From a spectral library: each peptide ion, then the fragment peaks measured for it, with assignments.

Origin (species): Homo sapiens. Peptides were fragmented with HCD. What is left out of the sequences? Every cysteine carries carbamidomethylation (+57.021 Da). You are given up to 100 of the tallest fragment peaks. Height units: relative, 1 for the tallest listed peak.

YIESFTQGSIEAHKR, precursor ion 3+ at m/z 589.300
110.072 0.01 (imm H)
119.050 0.02
120.081 0.14 (imm F)
136.076 0.65 (imm Y)
171.113 0.01
175.119 0.19 (y1)
185.165 0.44
199.071 0.02 (int ES-18)
200.103 0.01
201.086 0.01 (int EA)
204.138 0.02
207.113 0.06 (int SF-28)
213.160 0.19
213.993 0.02
215.139 0.02 (int IE-28)
217.082 0.02 (int ES)
221.129 0.02
230.114 0.04 (int TQ)
235.108 0.01 (int SF)
243.134 0.03 (int IE)
249.160 1.00 (a2)
255.019 0.02
256.091 0.02
266.160 0.02 (int HK)
270.109 0.01
271.014 0.02
273.030 0.01
274.187 0.15
277.155 0.15 (b2)
284.008 0.04
303.214 0.05 (y2)
306.989 0.01
313.024 0.13
318.143 0.02
346.141 0.05
374.210 0.07
398.172 0.05
403.231 0.02
416.177 0.02
419.192 0.02
428.193 0.05
429.178 0.06
440.220 0.01
440.271 0.09 (y3)
447.187 0.07
449.248 0.06 (y8(2+))
496.936 0.01
503.242 0.02
504.272 0.05 (y9-18(2+))
504.769 0.08 (y9-17(2+))
511.309 0.18 (y4)
537.784 0.02
538.271 0.02
546.276 0.01
547.273 0.02
547.778 0.04
554.795 0.01 (y10-18(2+))
557.238 0.02
563.802 0.12 (y10(2+))
582.790 0.05
628.328 0.02 (y11-18(2+))
629.325 0.34
637.336 0.10 (y11(2+))
638.814 0.02
640.353 0.18 (y5)
647.309 0.02
671.853 0.02 (y12-18(2+))
673.327 0.01
680.847 0.11 (y12(2+))
690.826 0.02
691.327 0.05
710.826 0.02
719.342 0.08
719.838 0.11
727.366 0.05
727.858 0.06
736.367 0.19 (y13-18(2+))
745.371 0.22 (y13(2+))
753.439 0.09 (y6)
766.386 0.16
768.382 0.03
775.889 0.08
776.386 0.11
801.916 0.02 (y14(2+))
802.426 0.03
840.470 0.11 (y7)
877.427 0.03
879.464 0.02
880.471 0.02 (y8-17)
894.444 0.07
897.489 0.36 (y8)
922.443 0.04
952.506 0.02
1008.525 0.06 (y9-17)
1022.499 0.05
1025.550 0.11 (y9)
1093.538 0.03
1094.533 0.04
1126.594 0.08 (y10)
1165.560 0.02
P(correct): 99%

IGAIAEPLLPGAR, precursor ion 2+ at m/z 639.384
101.071 0.04 (int GA-28)
102.055 0.05 (imm E)
104.053 0.05
110.071 0.06
112.022 0.03
115.087 0.02
117.103 0.02
120.081 0.19
129.066 0.02 (int GA)
129.102 0.22
130.086 0.03
136.076 0.10
143.081 0.07
143.118 0.05 (a2)
147.113 0.07
155.081 0.03 (int PG)
157.133 0.11 (int AI-28)
159.091 0.04
169.133 0.02
171.076 0.09
171.113 0.22 (b2)
173.128 0.04
175.119 0.11 (y1)
183.149 0.03 (int PL-28)
185.128 0.09 (int AI)
185.165 0.03
187.144 0.02
191.085 0.03
197.128 0.07
199.180 0.03
201.087 0.04 (int AE)
201.123 0.05
210.025 0.08
211.144 0.04 (int PL)
213.160 0.02
214.154 0.04 (a3)
215.140 0.03
216.098 0.02
217.135 0.03
219.149 0.05
226.118 0.03 (int PGA)
226.153 0.02
229.118 0.02
242.150 0.54 (b3)
243.129 0.02
244.165 0.05
247.143 0.03
256.165 0.02 (int AIA)
268.164 0.03 (int LPG)
272.171 0.02
285.192 0.04
288.203 0.02
307.666 0.03
313.186 0.20 (int GAIA)
314.170 0.03 (int IAE)
318.144 0.04
324.228 0.02 (int PLL)
326.169 0.03
327.238 0.14 (a4)
328.159 0.02
329.145 0.05
334.107 0.02
345.188 0.02
353.181 0.04
355.234 0.04 (b4)
362.228 0.05 (y7(2+))
371.193 0.03
383.201 0.07 (y4-17)
396.184 0.02
397.209 0.02
398.278 0.03
400.230 0.23 (y4)
414.235 0.06
424.219 0.02
442.229 0.15
474.228 0.02
510.298 0.02 (y10-17(2+))
513.315 0.05 (y5)
527.323 0.03
531.316 0.02
554.750 0.02
614.325 0.13
626.404 0.03 (y6)
630.360 0.04
687.258 0.03
706.427 0.02 (y7-17)
723.450 1.00 (y7)
731.416 0.02
743.443 0.07
781.368 0.03
784.440 0.02
791.367 0.14
829.460 0.02
830.487 0.03
834.483 0.03 (y8-18)
852.491 0.28 (y8)
890.504 0.02
923.529 0.53 (y9)
1036.613 0.06 (y10)
1164.674 0.04 (y12)
P(correct): 99%

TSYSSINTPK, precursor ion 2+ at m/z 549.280
84.045 0.05
84.082 0.46 (imm K-17)
86.097 0.15 (imm L/I)
98.060 0.03
101.071 0.03
101.108 0.04 (imm K)
102.055 0.04
110.072 0.10
115.087 0.03
116.071 0.07
120.081 0.04
127.050 0.01
129.103 1.00 (y1-18)
130.087 0.07 (y1-17)
136.076 0.76 (imm Y)
141.102 0.02
143.082 0.07
143.118 0.02
145.061 0.03
147.113 0.15 (y1)
156.076 0.04
161.092 0.21 (a2)
161.105 0.01
171.076 0.04 (b2-18)
171.113 0.01
173.128 0.05
175.118 0.03
185.165 0.08
186.123 0.03
189.087 0.21 (b2)
197.128 0.01
201.123 0.02
204.134 0.01
209.092 0.01
213.160 0.01
216.098 0.02
223.108 0.11
226.119 0.11
226.155 0.08 (y2-18)
233.092 0.06
244.130 0.11
244.166 0.28 (y2)
251.103 0.11
279.098 0.07
301.149 0.04
317.687 0.01
329.143 0.01
329.180 0.02 (int INT)
334.139 0.07 (b3-18)
345.212 0.04 (y3)
346.198 0.08
370.207 0.01
371.240 0.03
378.251 0.02
388.218 0.02
389.179 0.03
390.243 0.01
401.238 0.05
401.735 0.09
407.193 0.02
410.246 0.52
441.241 0.01 (y4-18)
446.200 0.01
458.753 0.03
459.254 0.05 (y4)
464.216 0.07
467.760 0.20
484.818 0.04
485.239 0.10
506.270 0.02
509.775 0.03
517.777 0.01
518.256 0.01
531.281 0.03
531.773 0.03
540.290 0.22
563.297 0.08
564.290 0.01
572.340 0.03 (y5)
616.360 0.02
634.368 0.21
641.361 0.01 (y6-18)
659.374 0.13 (y6)
660.366 0.03
673.374 0.03
674.364 0.05
691.389 0.65
710.415 0.05
728.385 0.03
746.405 0.28 (y7)
819.488 0.11
820.473 0.03
826.471 0.04
836.458 0.01
854.471 0.10
887.292 0.01
909.469 0.18 (y8)
934.501 0.02
969.479 0.03
996.487 0.01
P(correct): 99%